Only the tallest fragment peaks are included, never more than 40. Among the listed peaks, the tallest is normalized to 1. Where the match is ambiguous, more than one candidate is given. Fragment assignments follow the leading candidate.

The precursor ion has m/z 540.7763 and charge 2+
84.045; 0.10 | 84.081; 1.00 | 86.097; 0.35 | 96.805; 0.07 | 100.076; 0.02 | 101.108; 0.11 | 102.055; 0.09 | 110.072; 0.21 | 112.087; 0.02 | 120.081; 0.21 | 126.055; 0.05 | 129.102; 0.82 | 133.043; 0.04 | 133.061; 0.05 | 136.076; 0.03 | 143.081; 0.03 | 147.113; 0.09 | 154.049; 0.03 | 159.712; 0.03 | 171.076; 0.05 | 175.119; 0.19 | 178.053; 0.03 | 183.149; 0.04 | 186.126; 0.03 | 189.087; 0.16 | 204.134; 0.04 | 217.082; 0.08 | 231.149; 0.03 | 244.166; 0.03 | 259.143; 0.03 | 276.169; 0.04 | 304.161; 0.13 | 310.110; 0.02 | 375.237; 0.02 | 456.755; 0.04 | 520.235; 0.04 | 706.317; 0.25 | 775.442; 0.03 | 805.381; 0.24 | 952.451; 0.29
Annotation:
mz,ion
175.119,y(1)
304.161,y(2)
520.235,y(4)
706.317,y(5)
805.381,y(6)
952.451,y(7)
276.169,b(2)
375.237,b(3)
259.143,b(2)-NH3
101.108,a(1)
84.045,Imm-E-H2O
84.081,Imm-K-NH3
102.055,Imm-E
112.087,Imm-R-NH3
120.081,Imm-F
Candidate: KFVWSEER (0.99)
PTMs: none; Calculated monoisotopic mass: 1079.5400 Da; Precursor mass error: -1.8 ppm; Matched intensity: 54%; Cleavages seen: 6 of 7; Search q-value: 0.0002; Residues whose order the peaks leave open: S5-E6

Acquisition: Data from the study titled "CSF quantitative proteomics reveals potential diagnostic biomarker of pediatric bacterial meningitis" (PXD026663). Derived from Homo sapiens. CSF 50 ul, RapigestSF denaturation, DTT reduction, IAM alkylation, overnight trypsin digestion, desalting; nanoLC (EASY-nLC 1000) Q Exactive Plus, 120 min gradient, DDA HCD. Conditions of this sample: material: cerebrospinal fluid. Digestion was done with trypsin. Multiply charged fragments may be listed at their singly charged m/z, since the data were charge-deconvoluted.